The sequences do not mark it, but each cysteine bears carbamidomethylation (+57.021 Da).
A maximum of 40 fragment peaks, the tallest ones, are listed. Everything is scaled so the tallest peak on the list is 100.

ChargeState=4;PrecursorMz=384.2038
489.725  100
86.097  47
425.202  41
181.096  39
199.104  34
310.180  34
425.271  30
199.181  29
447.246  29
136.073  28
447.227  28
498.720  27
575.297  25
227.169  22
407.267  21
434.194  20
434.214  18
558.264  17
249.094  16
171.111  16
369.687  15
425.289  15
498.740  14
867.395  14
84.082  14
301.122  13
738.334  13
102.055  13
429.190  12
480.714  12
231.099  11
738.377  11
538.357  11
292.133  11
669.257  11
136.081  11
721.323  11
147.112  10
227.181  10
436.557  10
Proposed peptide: IIPTLEEYQHYK (prob. 0.99)
Molecular formula: C72H108N16O21; Calculated monoisotopic mass: 1532.7875 Da; Error: -0.9 ppm; Share of listed intensity explained: 60%; Bond coverage: 8 of 11; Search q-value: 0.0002; Organism: Homo sapiens; Observed mass: 1532.786 Da; Residues the ladder does not order: I1-T4
Assigned peaks: 147.11 [y1+ +K]; 310.18 [y2+ +Y]; 447.23 [y3+ +H]; 575.30 [y4+ +Q]; 369.69 [y5++ +Y]; 867.40 [y6+ +E]; 498.72 [y7++ +E]; 425.27 [b4+]; 538.36 [b5+ +L]; 558.26 [y4-NH3+]; 721.32 [y5-NH3+]; 425.20 [y6-H2O++]; 489.73 [y7-H2O++]; 407.27 [b4-H2O+]; 199.18 [a2+]; 84.08 [K-NH3 immonium]; 86.10 [L/I immonium]; 102.06 [E immonium]; 136.07 [Y immonium]

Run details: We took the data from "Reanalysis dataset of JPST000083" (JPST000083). Species sampled: Homo sapiens. Deep proteome profiling of a human induced pluripotent stem cell line by single-shot LC-MS/MS on a two-meter monolithic silica C18 capillary column without prefractionation. there are no experimental groups. Sample conditions: strain: 414C2 induced pluripotent stem cell line; material: cells. Proteolytic enzyme: trypsin. Measurements were performed with TripleTOF 5600 as the instrument.